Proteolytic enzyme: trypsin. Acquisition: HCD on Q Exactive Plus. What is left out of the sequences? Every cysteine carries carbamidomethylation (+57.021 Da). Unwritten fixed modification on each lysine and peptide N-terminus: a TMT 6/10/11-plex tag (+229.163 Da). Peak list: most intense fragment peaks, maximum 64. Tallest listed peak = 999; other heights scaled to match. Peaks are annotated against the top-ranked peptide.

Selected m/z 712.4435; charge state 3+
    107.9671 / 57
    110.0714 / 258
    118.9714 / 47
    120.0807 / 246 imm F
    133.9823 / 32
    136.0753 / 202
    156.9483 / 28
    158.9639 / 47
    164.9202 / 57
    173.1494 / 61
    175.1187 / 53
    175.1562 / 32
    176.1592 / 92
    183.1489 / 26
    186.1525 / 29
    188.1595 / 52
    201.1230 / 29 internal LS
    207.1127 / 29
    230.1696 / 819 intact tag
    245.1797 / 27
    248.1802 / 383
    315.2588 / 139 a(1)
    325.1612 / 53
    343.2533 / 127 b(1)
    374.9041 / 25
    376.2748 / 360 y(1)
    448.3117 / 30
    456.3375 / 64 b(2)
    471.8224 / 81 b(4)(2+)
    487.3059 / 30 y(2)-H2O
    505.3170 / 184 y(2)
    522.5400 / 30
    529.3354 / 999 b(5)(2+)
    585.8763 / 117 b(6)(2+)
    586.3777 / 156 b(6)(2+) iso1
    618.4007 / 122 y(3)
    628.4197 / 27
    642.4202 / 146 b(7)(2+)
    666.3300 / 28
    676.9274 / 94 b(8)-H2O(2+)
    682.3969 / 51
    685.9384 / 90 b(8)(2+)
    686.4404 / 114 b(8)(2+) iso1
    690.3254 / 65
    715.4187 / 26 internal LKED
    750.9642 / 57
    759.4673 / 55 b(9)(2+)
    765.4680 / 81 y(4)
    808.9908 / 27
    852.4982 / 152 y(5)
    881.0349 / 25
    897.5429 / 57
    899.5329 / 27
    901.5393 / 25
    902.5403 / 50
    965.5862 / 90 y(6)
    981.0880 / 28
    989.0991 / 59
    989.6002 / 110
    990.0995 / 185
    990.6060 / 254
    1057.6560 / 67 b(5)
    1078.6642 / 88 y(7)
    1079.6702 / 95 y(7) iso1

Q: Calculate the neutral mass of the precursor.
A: 2134.309 Da, which is the difference m/z − 1.00728 multiplied by 3.

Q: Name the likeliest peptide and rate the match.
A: ILKEDILSFLEK
Match probability: 0.99
Alternative assignments: n/a